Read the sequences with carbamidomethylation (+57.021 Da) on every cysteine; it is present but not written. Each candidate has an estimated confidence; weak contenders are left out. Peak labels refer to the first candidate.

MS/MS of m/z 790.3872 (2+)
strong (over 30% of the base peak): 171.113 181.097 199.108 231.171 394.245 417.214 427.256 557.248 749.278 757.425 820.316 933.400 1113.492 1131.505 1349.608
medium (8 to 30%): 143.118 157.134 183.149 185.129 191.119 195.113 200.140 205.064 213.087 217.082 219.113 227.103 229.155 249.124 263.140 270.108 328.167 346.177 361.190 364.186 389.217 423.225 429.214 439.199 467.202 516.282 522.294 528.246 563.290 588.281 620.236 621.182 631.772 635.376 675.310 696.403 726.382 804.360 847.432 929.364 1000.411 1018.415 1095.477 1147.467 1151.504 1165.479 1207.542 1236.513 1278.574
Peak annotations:
ion	m/z
y2	231.171
b2	185.129
b5	588.281
b6	675.310
b7	804.360
b8	933.400
b8²⁺	467.202
b10	1131.505
b11	1278.574
b12	1349.608
b10-H2O	1113.492
b10-H2O²⁺	557.248
a2	157.134
internal PTF-H2O	328.167
internal PTF	346.177
internal PTFA	417.214
internal PTFAV	516.282
Call: IAKDCSEEPTFAVL
Assignment confidence: secure, 99%
Chemical formula: C69H110N16O24S | Calculated mass: 1578.7600 Da | Intensity explained: 37% | Bond coverage: 8 of 13 | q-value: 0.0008 | Order not shown by the fragments: I1-A2, K3-C5, P9-T10, V13-L14

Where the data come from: Sample from Caenorhabditis elegans. Experimental condition: strain: syp-4::ha(ie29); gfp::cosa-1(meIs8); genotype: HA-tagged SYP-4, GFP-tagged COSA-1; material: meiotic nuclei from germline; time: young adult (48 hours after L1); medium: peptone-enriched nematode growth medium with E. coli OP50; treatment: bait: anti-HA antibody (SYP-4::HA); extract: anti-HA immunoprecipitation, in-gel digestion. Digestion protease: chymotrypsin.